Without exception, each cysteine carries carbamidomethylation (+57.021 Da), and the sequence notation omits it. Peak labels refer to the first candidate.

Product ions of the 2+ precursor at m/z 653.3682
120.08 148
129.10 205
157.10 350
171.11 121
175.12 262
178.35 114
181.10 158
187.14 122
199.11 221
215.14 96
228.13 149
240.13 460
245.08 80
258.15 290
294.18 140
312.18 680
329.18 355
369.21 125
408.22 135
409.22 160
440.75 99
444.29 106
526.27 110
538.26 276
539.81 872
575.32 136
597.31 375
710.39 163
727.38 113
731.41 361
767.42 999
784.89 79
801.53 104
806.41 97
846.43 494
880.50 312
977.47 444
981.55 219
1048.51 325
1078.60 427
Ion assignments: {"y1 +R": 175.12, "y2 +H": 312.18, "y4 +VD": 526.27, "y5 +A": 597.31, "y6 +I": 710.39, "y7 +G": 767.42, "y8 +I": 880.50, "y8++": 440.75, "y9 +T": 981.55, "y10 +P": 1078.60, "y10++": 539.81, "y11++ +A": 575.32, "b1 +(carb)-L": 157.10, "b2 +A": 228.13, "b4-H2O": 408.22, "a1": 129.10, "int(IG)": 171.11, "int(PT-H2O)": 181.10, "int(TI-CO)": 187.14, "int(PT)": 199.11, "int(TI)": 215.14, "int(PTIG)": 369.21}
Leading candidate: (carb)-LAPTIGIAVDHR
Est. probability: 85%
Chemical formula: C57H96N18O17 | Error: +1.3 ppm | Matched intensity: 60% | Precursor neutral mass: 1304.722 Da

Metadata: Organism of origin: Arabidopsis thaliana. Sample details: material: whole seedlings; time: 11 days old. Proteins were proteolysed with trypsin. The instrument in this experiment was Orbitrap Fusion Lumos; ions were fragmented by HCD.